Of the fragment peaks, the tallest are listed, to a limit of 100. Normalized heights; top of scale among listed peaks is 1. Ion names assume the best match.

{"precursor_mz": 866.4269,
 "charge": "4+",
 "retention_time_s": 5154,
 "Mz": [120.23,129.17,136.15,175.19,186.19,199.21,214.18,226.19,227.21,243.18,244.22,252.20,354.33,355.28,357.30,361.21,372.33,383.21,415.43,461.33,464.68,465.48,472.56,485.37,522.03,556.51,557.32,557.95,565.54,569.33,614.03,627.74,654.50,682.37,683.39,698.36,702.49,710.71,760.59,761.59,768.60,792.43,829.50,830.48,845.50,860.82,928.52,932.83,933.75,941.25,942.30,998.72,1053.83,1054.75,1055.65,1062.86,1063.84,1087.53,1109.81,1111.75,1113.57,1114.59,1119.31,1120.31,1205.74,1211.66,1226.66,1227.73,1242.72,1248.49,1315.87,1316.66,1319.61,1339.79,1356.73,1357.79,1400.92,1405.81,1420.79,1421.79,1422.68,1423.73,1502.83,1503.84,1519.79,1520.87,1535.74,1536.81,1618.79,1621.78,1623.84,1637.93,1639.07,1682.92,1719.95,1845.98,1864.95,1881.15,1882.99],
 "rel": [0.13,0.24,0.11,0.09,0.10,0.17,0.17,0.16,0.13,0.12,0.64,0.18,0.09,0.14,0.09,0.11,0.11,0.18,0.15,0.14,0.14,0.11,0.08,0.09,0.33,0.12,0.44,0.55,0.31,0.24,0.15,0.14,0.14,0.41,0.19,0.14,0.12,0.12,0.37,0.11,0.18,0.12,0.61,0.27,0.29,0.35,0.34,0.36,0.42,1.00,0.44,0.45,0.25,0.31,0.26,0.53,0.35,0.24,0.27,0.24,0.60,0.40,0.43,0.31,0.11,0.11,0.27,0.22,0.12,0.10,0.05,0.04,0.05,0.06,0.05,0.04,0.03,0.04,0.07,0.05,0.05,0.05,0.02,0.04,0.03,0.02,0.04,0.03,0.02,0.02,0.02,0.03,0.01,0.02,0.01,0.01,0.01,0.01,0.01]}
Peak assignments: y2 (244.22), y3 (372.33), y4 (485.37), y4 2+ (243.18), y10 (1205.74), y12 (1420.79), y13 (1535.74), y13 2+ (768.60), y14 (1682.92), y16 2+ (941.25), y16 3+ (627.74), y18 2+ (1062.86), y19 2+ (1119.31), b2 (252.20), b3 (383.21), b4 (569.33), b5 (682.37), b6 (829.50), b6 2+ (415.43), b7 (928.52), b7 2+ (464.68), b8 2+ (522.03), b9 (1113.57), b9 2+ (557.32), b10 (1226.66), b10 2+ (614.03), b11 (1339.79), y1-H2O (129.17), y2-H2O (226.19), y3-H2O (354.33), y9-NH3 (1087.53), b23-H2O 2+ (1356.73), y3-NH3 or a3 (355.28), imm F (120.23), b5 13C (683.39), b9 13C (1114.59), b10 13C (1227.73), y12 13C (1421.79), y13 13C (1536.81)
Plausible peptides:
- NHMWIFVNALIENPTFDSQTKENM(+15.99)TLQPK (confident, 99%)
PTMs: oxidation on M24; Molecular formula: C154H236N40O47S2; Calculated mass: 3461.6748 Da; Precursor mass error: +1.1 ppm; Intensity explained: 52%; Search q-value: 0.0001; Species: Homo sapiens; Residues the ladder does not order: N1-H2, E12-N13, P14-T15, S18-Q19, T20-T25, P28-K29

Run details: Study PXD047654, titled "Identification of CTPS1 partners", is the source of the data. The material is from Homo sapiens. Digestion was done with trypsin. Instrument and fragmentation method: Orbitrap Fusion, HCD. The fragment scans are low resolution (about ±0.5 m/z).